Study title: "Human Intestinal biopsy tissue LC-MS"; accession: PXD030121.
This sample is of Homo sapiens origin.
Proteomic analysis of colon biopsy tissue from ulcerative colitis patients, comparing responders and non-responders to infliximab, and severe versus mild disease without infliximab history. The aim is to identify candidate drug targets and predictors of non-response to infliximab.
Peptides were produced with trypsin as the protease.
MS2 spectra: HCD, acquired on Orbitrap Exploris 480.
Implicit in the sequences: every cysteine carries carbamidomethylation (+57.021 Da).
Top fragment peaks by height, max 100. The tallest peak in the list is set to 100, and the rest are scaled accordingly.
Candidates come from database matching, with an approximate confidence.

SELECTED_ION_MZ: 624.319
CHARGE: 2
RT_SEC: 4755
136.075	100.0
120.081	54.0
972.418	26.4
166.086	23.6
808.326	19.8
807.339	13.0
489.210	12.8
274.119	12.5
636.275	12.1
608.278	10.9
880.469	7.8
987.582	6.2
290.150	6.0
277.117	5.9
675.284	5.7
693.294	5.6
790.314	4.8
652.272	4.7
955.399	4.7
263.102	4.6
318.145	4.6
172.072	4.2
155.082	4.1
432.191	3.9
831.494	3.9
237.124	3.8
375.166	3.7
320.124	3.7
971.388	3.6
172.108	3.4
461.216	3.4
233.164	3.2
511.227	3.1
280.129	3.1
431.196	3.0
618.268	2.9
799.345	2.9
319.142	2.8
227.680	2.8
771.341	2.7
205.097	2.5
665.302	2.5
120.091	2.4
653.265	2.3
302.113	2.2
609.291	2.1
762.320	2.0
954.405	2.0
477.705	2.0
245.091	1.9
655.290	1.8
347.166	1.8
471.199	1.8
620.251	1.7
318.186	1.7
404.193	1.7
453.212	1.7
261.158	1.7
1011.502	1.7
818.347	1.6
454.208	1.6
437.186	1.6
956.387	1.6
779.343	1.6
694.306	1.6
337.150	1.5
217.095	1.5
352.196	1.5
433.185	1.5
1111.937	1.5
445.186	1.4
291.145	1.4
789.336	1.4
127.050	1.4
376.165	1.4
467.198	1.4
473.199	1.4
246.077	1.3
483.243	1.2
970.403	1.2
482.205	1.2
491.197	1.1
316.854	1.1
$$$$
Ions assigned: 166.086 -> y1+ | 237.124 -> y2+ | 482.205 -> y5+ | 352.196 -> b3+ | 483.243 -> b4+ | 880.469 -> b9+ | 1011.502 -> b10+ | 120.081 -> imm F
Match: TLHMIGLGGMAF
Conf.: 0.60
Next best: none of these (0.40)
Precursor neutral mass: 1246.623 Da